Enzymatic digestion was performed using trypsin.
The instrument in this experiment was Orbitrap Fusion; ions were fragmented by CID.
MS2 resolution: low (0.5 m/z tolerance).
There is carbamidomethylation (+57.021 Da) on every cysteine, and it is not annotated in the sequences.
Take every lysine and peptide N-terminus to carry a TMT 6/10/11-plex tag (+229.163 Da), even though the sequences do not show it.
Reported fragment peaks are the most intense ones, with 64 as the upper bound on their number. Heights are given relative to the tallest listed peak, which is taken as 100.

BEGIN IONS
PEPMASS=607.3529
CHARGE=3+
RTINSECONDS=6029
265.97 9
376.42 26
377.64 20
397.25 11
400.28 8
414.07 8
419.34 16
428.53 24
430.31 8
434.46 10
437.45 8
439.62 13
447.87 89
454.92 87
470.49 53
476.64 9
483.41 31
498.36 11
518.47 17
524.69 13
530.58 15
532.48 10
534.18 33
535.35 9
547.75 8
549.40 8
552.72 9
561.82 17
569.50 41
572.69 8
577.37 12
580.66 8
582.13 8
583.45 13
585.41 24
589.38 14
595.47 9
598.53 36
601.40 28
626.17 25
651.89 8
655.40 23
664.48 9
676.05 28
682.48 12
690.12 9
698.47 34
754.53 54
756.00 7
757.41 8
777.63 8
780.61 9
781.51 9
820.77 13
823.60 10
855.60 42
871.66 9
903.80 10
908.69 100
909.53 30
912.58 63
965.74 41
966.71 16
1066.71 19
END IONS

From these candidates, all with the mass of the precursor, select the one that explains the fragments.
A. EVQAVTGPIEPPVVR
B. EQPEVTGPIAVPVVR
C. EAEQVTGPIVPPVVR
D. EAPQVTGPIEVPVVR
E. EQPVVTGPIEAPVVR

Option D: EAPQVTGPIEVPVVR.

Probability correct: 0.99
Peaks accounted for: y(8) = 908.69; b(7)-H2O²⁺ = 447.87; y(8)²⁺ = 454.92; b(7) = 912.58; b(5) = 754.53; y(4) = 470.49; b(6) = 855.60; y(9) = 965.74; y(5) = 569.50; y(6) = 698.47; y(10)²⁺ = 534.18; y(9)²⁺ = 483.41; y(8) 13C = 909.53; b(11)²⁺ = 676.05; prec-H2O³⁺ = 601.40; b(4) = 655.40; y(10) = 1066.71; y(9) 13C = 966.71; y(11)²⁺ = 583.45; b(14)²⁺ = 823.60; b(2) = 430.31